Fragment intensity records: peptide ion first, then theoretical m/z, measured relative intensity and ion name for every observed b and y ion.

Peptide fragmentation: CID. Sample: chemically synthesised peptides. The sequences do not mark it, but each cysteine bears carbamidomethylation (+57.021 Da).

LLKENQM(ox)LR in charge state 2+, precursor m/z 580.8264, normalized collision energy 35
175.119 <4%> [y1] 227.175 <5%> [b2] 242.660 <3%> [b4++]
288.203 <5%> [y2] 339.174 <3%> [y5++] 355.270 <4%> [b3]
403.695 <1%> [y6++] 435.238 <23%> [y3] 467.742 <100%> [y7++]
484.313 <16%> [b4] 493.771 <4%> [b8++] 524.284 <31%> [y8++]
563.297 <47%> [y4] 598.356 <4%> [b5] 677.340 <32%> [y5]
726.414 <3%> [b6] 806.383 <55%> [y6] 873.450 <1%> [b7]
934.477 <24%> [y7] 986.534 <8%> [b8] 1047.562 <1%> [y8]

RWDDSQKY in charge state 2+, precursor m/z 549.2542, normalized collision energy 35
182.081 <5%> [y1] 310.176 <18%> [y2] 330.640 <2%> [b5++]
343.188 <3%> [b2] 458.215 <37%> [b3] 458.717 <14%> [b7++]
525.267 <34%> [y4] 573.242 <59%> [b4] 640.294 <12%> [y5]
660.274 <26%> [b5] 788.332 <100%> [b6] 916.427 <20%> [b7]
941.400 <2%> [y7]

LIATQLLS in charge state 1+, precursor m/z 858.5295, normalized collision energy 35
298.213 <1%> [b3] 460.277 <2%> [y4] 527.319 <18%> [b5]
561.324 <4%> [y5] 632.361 <5%> [y6] 640.403 <65%> [b6]
745.445 <5%> [y7] 753.487 <100%> [b7]

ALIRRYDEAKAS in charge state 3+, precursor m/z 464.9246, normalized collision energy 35
177.087 <6%> [y2] 185.128 <1%> [b2] 253.134 <1%> [y5++]
305.182 <4%> [y3] 376.219 <4%> [y4] 387.243 <5%> [b6++]
392.180 <4%> [y7++] 444.756 <88%> [b7++] 454.314 <3%> [b4]
505.262 <8%> [y5] 509.277 <15%> [b8++] 544.796 <26%> [b9++]
604.823 <1%> [y10++] 608.844 <100%> [b10++] 644.362 <17%> [b11++]
888.505 <3%> [b7]

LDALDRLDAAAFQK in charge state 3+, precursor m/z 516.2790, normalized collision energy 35
229.118 <12%> [b2] 300.155 <5%> [b3] 399.229 <1%> [b7++]
413.239 <2%> [b4] 422.240 <3%> [y3] 456.743 <3%> [b8++]
492.261 <2%> [b9++] 493.277 <6%> [y4] 510.285 <2%> [y9++]
528.266 <1%> [b5] 564.314 <4%> [y5] 567.799 <31%> [y10++]
624.341 <13%> [y11++] 635.351 <4%> [y6] 636.833 <1%> [b12++]
659.859 <100%> [y12++] 684.367 <2%> [b6] 717.373 <19%> [y13++]
750.378 <3%> [y7]

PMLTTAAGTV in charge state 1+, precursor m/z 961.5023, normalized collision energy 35
342.185 <5%> [b3] 418.230 <1%> [y5] 443.232 <6%> [b4]
519.277 <4%> [y6] 544.280 <13%> [b5] 615.317 <23%> [b6]
620.325 <5%> [y7] 686.354 <37%> [b7] 733.409 <6%> [y8]
743.376 <14%> [b8] 844.423 <100%> [b9] 864.450 <4%> [y9]

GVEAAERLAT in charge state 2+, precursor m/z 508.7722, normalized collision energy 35
157.097 <1%> [b2] 191.103 <4%> [y2] 286.140 <3%> [b3]
304.187 <1%> [y3] 357.177 <4%> [b4] 413.725 <9%> [b8++]
428.214 <5%> [b5] 430.727 <6%> [y8++] 449.243 <100%> [b9++]
460.288 <4%> [y4] 480.261 <7%> [y9++] 557.257 <3%> [b6]
589.330 <6%> [y5] 660.367 <7%> [y6] 713.358 <6%> [b7]
731.405 <4%> [y7] 826.442 <18%> [b8] 860.447 <2%> [y8]
897.479 <23%> [b9]

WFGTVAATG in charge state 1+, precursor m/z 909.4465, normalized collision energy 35
334.155 <6%> [b2] 391.176 <3%> [b3] 418.230 <3%> [y5]
492.224 <10%> [b4] 519.277 <6%> [y6] 576.299 <16%> [y7]
591.293 <52%> [b5] 662.330 <61%> [b6] 723.367 <6%> [y8]
733.367 <97%> [b7] 834.414 <100%> [b8]